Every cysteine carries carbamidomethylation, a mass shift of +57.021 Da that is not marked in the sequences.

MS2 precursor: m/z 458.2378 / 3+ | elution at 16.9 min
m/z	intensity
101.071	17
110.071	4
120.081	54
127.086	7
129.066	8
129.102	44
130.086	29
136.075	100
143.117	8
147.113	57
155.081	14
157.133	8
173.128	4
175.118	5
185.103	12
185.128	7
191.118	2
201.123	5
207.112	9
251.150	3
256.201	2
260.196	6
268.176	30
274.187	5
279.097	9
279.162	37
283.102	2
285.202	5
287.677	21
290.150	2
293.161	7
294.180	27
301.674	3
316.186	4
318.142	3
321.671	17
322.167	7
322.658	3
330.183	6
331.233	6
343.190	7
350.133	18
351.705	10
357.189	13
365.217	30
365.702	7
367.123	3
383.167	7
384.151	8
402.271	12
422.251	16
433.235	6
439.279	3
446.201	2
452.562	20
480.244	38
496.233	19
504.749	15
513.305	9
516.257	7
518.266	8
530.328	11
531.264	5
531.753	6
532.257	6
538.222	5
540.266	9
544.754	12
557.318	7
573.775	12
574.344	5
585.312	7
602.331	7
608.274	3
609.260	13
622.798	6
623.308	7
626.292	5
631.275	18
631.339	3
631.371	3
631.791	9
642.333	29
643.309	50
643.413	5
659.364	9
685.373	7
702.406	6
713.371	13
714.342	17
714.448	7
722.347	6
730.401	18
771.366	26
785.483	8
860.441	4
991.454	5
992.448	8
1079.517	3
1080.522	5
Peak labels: 147.113 = y1 +K | 294.180 = y2 +F | 365.217 = y3 +A | 480.244 = y4 +D | 643.309 = y5 +Y | 714.342 = y6 +A | 771.366 = y7 +G | 991.454 = y9 +GY | 496.233 = y9(2+) | 544.754 = y10(2+) +P | 622.798 = y11(2+) +R | 285.202 = b2 +KR | 439.279 = b4 +PG | 602.331 = b5 +Y | 301.674 = b5(2+) | 659.364 = b6 +G | 330.183 = b6(2+) | 730.401 = b7 +A | 365.702 = b7(2+) | 504.749 = b9(2+) +YD | 1079.517 = b10 +A | 540.266 = b10(2+) | 129.102 = y1-H2O | 130.086 = y1-NH3 | 626.292 = y5-NH3 | 268.176 = b2-NH3 | 422.251 = b4-NH3 | 585.312 = b5-NH3 | 293.161 = b5-NH3(2+) | 642.333 = b6-NH3 | 321.671 = b6-NH3(2+) | 713.371 = b7-NH3 | 357.189 = b7-NH3(2+) | 531.264 = b10-H2O(2+) | 531.753 = b10-NH3(2+) | 574.344 = a5 | 702.406 = a7 | 452.562 = precursor-NH3(3+) | 101.071 = internal GA-CO | 127.086 = internal PG-CO | 129.066 = internal GA | 155.081 = internal PG | 279.097 = internal YD | 318.142 = internal PGY | 350.133 = internal AYD | 446.201 = internal PGYGA | 120.081 = imm F | 136.075 = imm Y | 532.257 = b10-NH3(2+) M+1
Candidates, best first:
1) KRPGYGAYDAFK - 0.99
Molecular formula: C64H93N17O17
Monoisotopic mass: 1371.6935 Da
Error: -1.4 ppm
Share of listed intensity explained: 69%
Protein: Eukaryotic translation initiation factor 2 subunit 1 (EIF2S1, P05198)
Residues: 143-154
Protein's organism: Homo sapiens

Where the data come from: The sample originates from Homo sapiens. Sample conditions: run type: fraction series; strain: MHCC97H; material: cells; health: hepatocellular carcinoma; method: Q Exactive, data-dependent LC-MS/MS; fraction: fraction 6. Ions fragmented via HCD.